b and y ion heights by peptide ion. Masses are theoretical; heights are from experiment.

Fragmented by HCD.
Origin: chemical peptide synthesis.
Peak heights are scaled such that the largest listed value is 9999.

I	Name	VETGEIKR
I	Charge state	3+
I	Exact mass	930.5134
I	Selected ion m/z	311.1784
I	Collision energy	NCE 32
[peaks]
175.119 / 7499 y1
208.653 / 800 y3++
301.685 / 3798 y5++
303.214 / 6201 y2
352.208 / 1800 y6++
416.298 / 6601 y3
545.341 / 2800 y4
602.362 / 9999 y5
703.410 / 1600 y6

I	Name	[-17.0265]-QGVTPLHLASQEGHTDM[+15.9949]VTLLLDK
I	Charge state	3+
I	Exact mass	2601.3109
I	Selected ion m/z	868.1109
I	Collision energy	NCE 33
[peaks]
147.113 / 7299 y1
262.140 / 9999 y2
268.129 / 1800 b3
369.177 / 7299 b4
375.224 / 6601 y3
466.230 / 2400 b5
488.308 / 3300 y4
579.314 / 900 b6
601.392 / 1899 y5
651.342 / 2600 y11++
702.440 / 1899 y6
716.373 / 5497 b7
719.857 / 900 b14++
770.381 / 900 b15++
801.508 / 1000 y7
827.895 / 3200 b16++
829.457 / 2800 b8
887.438 / 1700 y16++
900.494 / 2500 b9
901.412 / 3899 b17++
943.980 / 1700 y17++
950.947 / 2099 b18++
1001.470 / 1999 b19++
1012.510 / 1899 y18++
1058.012 / 1000 b20++
1063.570 / 1100 y9
1164.618 / 1800 y10
1244.627 / 1999 b12
1301.648 / 1899 b13

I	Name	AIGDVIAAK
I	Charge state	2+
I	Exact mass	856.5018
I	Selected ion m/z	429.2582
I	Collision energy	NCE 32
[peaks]
147.113 / 1100 y1
185.128 / 3200 b2
218.150 / 2300 y2
242.150 / 300 b3
289.187 / 5000 y3
357.177 / 400 b4
402.271 / 1999 y4
456.245 / 1899 b5
501.340 / 1800 y5
616.366 / 700 y6
673.388 / 9999 y7
786.472 / 300 y8

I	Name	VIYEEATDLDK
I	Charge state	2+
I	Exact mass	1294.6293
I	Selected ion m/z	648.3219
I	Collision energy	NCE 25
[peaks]
147.113 / 200 y1
213.160 / 4199 b2
262.140 / 300 y2
375.224 / 300 y3
376.223 / 600 b3
490.251 / 300 y4
505.266 / 300 b4
542.246 / 2400 y9++
591.298 / 700 y5
598.788 / 300 y10++
634.308 / 200 b5
662.336 / 1300 y6
791.378 / 2400 y7
920.421 / 2300 y8
921.420 / 800 b8
1083.484 / 9999 y9
1196.568 / 400 y10

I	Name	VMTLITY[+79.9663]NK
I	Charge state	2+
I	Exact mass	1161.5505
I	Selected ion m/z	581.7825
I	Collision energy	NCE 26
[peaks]
147.113 / 500 y1
231.116 / 3899 b2
261.156 / 800 y2
332.164 / 2800 b3
359.662 / 100 y5++
416.204 / 100 y6++
445.248 / 900 b4
466.728 / 600 y7++
504.185 / 1500 y3
532.248 / 400 y8++
558.332 / 400 b5
605.233 / 6401 y4
718.317 / 7699 y5
831.401 / 2700 y6
932.449 / 9999 y7
1063.489 / 900 y8

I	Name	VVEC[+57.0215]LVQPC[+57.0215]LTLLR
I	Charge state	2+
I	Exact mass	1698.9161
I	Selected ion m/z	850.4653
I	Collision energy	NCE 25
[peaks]
175.119 / 300 y1
199.144 / 700 b2
288.203 / 300 y2
328.187 / 500 b3
401.287 / 300 y3
488.217 / 800 b4
502.335 / 500 y4
601.301 / 2800 b5
615.419 / 200 y5
686.876 / 600 y11++
700.370 / 2199 b6
751.397 / 600 y12++
775.449 / 200 y6
828.428 / 1999 b7
872.502 / 9999 y7
1000.561 / 5600 y8
1099.629 / 3401 y9
1212.713 / 900 y10
1372.744 / 700 y11
1501.786 / 500 y12

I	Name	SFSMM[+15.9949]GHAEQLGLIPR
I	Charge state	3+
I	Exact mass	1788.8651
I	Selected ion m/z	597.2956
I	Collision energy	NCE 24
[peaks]
175.119 / 200 y1
235.108 / 1800 b2
272.172 / 500 y2
322.140 / 400 b3
334.726 / 100 y6++
385.256 / 500 y3
498.340 / 500 y4
555.361 / 2400 y5
561.721 / 600 b10++
567.325 / 100 y10++
595.836 / 400 y11++
618.263 / 300 b11++
646.774 / 300 b12++
668.445 / 700 y6
669.353 / 800 y12++
734.874 / 1400 y13++
778.390 / 9999 y14++
796.504 / 300 y7
851.924 / 100 y15++
925.547 / 200 y8
994.376 / 200 b9
996.584 / 200 y9
1122.434 / 400 b10

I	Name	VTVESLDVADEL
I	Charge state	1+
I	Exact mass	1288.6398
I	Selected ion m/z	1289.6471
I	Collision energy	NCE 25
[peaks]
201.123 / 400 b2
429.234 / 1700 b4
516.266 / 1400 b5
629.350 / 1999 b6
661.304 / 800 y6
744.377 / 9999 b7
774.388 / 600 y7
843.446 / 5297 b8
861.420 / 500 y8
914.483 / 2099 b9
990.463 / 400 y9
1029.510 / 2199 b10
1089.531 / 400 y10
1158.552 / 2300 b11

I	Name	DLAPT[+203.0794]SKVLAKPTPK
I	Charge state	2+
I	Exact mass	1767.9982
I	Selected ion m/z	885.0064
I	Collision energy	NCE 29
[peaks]
229.118 / 9999 b2
244.166 / 6498 y2
300.155 / 3100 b3
442.266 / 5097 y4
570.361 / 1500 y5
641.398 / 3200 y6
735.432 / 7001 y12++
754.482 / 3501 y7
770.951 / 3401 y13++
853.551 / 1600 y8
1068.678 / 1400 y10
1469.857 / 1600 y12

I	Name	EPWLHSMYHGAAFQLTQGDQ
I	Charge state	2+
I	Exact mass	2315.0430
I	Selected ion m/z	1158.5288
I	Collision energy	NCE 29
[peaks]
147.076 / 5273 y1
262.103 / 1999 y2
319.125 / 3818 y3
413.182 / 2727 b3
447.183 / 7636 y4
526.266 / 2546 b4
548.231 / 9999 y5
661.315 / 4726 y6
663.325 / 2181 b5
750.357 / 1817 b6
764.346 / 3091 b13++
789.374 / 2727 y7
828.375 / 5273 b14++
884.917 / 4362 b15++
935.441 / 3091 b16++
999.470 / 2181 b17++
1027.981 / 2727 b18++
1044.461 / 2546 b8
1045.481 / 2546 y18++
1085.494 / 4726 b19++
1094.007 / 3635 y19++
1135.538 / 2181 y11
1181.520 / 2910 b9
1238.541 / 2910 b10
1272.597 / 2910 y12
1309.578 / 2546 b11
1380.615 / 3999 b12
1527.684 / 4909 b13
1653.733 / 4182 y15
1655.742 / 4545 b14
1768.826 / 5273 b15
1790.792 / 5454 y16